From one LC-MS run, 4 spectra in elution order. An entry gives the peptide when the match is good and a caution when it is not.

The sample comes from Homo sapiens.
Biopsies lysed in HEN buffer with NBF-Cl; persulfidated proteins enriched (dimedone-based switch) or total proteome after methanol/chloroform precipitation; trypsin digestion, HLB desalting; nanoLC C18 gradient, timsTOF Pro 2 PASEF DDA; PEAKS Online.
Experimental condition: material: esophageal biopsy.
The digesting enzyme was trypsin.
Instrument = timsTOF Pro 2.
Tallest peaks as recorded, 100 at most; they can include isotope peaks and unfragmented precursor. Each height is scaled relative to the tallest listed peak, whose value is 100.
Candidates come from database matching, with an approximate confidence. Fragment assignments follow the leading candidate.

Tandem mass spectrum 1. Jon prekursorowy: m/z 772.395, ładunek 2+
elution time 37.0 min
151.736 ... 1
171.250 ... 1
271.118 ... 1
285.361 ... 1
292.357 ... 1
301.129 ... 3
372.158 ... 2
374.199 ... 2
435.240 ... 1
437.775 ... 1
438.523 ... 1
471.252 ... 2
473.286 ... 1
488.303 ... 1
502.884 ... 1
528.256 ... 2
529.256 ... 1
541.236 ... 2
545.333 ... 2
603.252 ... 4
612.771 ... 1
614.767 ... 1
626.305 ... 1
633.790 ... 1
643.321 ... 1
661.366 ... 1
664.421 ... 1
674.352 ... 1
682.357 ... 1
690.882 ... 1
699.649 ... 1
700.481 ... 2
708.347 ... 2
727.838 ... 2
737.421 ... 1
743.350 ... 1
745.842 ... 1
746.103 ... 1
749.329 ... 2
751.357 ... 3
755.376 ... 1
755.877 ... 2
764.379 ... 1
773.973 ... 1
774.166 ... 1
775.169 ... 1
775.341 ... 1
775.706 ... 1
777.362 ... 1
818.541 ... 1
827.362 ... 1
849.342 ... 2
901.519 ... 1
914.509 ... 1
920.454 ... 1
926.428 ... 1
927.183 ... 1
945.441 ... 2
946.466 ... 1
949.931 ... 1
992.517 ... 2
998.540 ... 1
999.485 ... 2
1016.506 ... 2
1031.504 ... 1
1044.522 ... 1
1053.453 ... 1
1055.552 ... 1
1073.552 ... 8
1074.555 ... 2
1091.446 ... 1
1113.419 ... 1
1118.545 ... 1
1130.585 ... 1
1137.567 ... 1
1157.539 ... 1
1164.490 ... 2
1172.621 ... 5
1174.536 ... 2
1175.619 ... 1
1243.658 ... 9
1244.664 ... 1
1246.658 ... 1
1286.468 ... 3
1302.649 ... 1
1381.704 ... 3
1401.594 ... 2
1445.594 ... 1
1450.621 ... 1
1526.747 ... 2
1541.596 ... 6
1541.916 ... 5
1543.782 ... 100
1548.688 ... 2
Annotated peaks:
mz,ion
301.129,b2+
372.158,b3+
528.256,b5+
529.256,b5+ 13C
545.333,y4+
626.305,b11-NH3++
682.357,y12-NH3++
901.519,y7+
998.540,y8-H2O+
1055.552,y9-H2O+
1073.552,y9+
1074.555,y9+ 13C
1172.621,y10+
1243.658,y11+
1244.664,y11+ 13C
1543.782,precursor+
Ranked matches: {"YHAVGDQLDLREK": "90%"}
Mods: none
Molecular formula: C67H106N20O22
Share of listed intensity explained: 59%
Bonds covered: 6 of 12
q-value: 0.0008
Organism: Homo sapiens
Order taken from the database: Y1-H2, Q7-D9, L10-K13

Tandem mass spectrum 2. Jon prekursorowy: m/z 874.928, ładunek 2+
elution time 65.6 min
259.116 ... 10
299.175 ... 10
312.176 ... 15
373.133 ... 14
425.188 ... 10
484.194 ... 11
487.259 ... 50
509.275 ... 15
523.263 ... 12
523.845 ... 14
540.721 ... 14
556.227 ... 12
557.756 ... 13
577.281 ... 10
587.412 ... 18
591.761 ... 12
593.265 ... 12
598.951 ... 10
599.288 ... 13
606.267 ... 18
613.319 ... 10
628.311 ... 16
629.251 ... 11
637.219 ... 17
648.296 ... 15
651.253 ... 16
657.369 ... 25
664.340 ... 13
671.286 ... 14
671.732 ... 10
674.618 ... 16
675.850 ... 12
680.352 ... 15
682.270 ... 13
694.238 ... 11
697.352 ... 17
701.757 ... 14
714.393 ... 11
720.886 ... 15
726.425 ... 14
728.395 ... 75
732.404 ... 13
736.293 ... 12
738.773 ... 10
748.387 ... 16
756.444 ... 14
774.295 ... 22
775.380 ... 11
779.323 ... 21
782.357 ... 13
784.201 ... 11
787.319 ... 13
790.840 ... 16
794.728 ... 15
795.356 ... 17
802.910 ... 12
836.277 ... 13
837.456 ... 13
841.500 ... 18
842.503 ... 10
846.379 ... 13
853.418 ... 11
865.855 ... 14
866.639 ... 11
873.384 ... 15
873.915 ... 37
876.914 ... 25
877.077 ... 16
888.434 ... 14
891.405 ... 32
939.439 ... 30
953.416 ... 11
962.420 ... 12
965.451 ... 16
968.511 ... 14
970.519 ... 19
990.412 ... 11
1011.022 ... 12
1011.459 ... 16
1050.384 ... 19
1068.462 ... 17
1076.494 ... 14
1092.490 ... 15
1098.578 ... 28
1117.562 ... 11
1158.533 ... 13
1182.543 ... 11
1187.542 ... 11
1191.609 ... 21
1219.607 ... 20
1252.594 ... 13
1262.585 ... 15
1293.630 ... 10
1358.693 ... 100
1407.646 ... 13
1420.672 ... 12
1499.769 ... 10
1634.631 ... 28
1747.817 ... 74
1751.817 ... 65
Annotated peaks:
mz,ion
373.133,b4-H2O+
487.259,y5+
651.253,b6+
657.369,y7+
728.395,y8+
779.323,b7+
841.500,y9+
842.503,y9+ 13C
970.519,y10+
1092.490,b10+
1098.578,y11+
1262.585,b12+
1358.693,y13+
Ranked matches: {"DSSTPYQEIAAVPSAGR": "90%"}
Mods: none
Molecular formula: C74H117N21O28
Share of listed intensity explained: 23%
Bonds covered: 7 of 16
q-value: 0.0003
Organism: Homo sapiens
Order taken from the database: D1-T4, P5-Y6, A11-V12, P13-R17

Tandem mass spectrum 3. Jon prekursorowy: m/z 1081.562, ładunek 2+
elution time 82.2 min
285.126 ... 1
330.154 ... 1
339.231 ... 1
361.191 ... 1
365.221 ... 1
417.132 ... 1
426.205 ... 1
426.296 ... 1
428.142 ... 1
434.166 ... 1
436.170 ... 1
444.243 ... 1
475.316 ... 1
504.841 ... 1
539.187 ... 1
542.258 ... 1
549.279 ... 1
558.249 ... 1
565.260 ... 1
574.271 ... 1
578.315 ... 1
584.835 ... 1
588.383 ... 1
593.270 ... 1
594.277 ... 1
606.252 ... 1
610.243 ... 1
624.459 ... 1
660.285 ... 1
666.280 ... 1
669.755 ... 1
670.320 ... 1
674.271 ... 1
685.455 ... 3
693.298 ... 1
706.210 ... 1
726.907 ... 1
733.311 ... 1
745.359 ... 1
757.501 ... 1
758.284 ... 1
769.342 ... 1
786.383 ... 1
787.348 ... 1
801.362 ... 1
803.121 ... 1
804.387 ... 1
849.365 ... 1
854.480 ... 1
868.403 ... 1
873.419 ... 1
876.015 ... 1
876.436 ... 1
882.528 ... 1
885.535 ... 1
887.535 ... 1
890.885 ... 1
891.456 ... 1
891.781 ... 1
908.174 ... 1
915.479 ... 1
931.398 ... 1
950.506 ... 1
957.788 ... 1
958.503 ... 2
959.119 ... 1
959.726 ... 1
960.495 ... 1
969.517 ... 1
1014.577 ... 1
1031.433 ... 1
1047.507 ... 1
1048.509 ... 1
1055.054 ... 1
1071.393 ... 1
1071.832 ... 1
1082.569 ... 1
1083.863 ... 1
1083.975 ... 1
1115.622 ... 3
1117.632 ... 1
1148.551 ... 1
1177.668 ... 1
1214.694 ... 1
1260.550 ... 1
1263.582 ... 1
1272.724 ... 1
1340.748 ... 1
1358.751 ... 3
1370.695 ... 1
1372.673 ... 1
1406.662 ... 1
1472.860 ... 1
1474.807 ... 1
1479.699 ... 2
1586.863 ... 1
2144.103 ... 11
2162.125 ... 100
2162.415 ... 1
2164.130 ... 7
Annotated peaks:
mz,ion
475.316,y4+
674.271,b7-NH3+
685.455,y6+
786.383,b8-H2O+
787.348,b8-NH3+
804.387,b8+
873.419,b9-H2O+
885.535,y8+
931.398,b10-NH3+
958.503,y19++
1014.577,y9+
1047.507,b11+
1115.622,y10+
1148.551,b12+
1214.694,y11+
1260.550,b13-NH3+
1340.748,y13-H2O+
1358.751,y13+
1406.662,b14+
1586.863,y15+
2162.125,precursor+
Ranked matches: {"VFSNGADLSGVTEEAPLKLSK": "60%"}

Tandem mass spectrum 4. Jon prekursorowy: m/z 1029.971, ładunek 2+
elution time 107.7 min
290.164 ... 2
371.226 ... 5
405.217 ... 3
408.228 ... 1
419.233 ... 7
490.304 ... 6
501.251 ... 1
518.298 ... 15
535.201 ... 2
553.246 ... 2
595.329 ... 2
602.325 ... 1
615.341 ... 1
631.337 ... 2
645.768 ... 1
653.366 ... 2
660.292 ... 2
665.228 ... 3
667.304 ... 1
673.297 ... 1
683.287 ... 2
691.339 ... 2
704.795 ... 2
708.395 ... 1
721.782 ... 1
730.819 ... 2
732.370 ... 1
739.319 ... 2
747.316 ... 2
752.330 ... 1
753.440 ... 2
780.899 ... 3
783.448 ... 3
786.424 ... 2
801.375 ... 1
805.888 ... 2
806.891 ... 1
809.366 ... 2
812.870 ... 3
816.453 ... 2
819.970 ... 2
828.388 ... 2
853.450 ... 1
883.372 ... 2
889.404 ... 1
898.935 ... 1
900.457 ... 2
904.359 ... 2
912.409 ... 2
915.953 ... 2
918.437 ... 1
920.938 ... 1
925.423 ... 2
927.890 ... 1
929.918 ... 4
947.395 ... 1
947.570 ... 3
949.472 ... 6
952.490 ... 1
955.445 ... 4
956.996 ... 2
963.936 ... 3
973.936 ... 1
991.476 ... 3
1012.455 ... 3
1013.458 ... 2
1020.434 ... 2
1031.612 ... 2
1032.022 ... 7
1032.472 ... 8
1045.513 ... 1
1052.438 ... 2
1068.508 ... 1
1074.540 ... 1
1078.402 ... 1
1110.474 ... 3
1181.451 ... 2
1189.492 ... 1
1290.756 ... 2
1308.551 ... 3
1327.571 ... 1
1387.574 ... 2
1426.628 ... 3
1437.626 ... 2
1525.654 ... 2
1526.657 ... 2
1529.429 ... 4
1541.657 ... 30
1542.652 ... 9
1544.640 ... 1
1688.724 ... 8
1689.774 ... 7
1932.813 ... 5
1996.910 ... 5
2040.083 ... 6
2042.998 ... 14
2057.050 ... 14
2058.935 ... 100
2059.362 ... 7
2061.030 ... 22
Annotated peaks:
mz,ion
371.226,b4+
490.304,a5+
518.298,b5+
615.341,b6+
786.424,b8+
929.918,y16++
949.472,b9+
1110.474,y9+
1387.574,y11+
1541.657,y13+
1542.652,y13+ 13C
1688.724,y14+
2058.935,precursor+
Ranked matches: {"VTGLFPGNYVESIM[+15.9949]HYTD": "90%"}
Mods: oxidation on M14
Molecular formula: C93H135N21O30S
Share of listed intensity explained: 44%
Bonds covered: 7 of 17
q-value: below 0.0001
Organism: Homo sapiens
Order taken from the database: V1-T2, G3-L4, V10-D18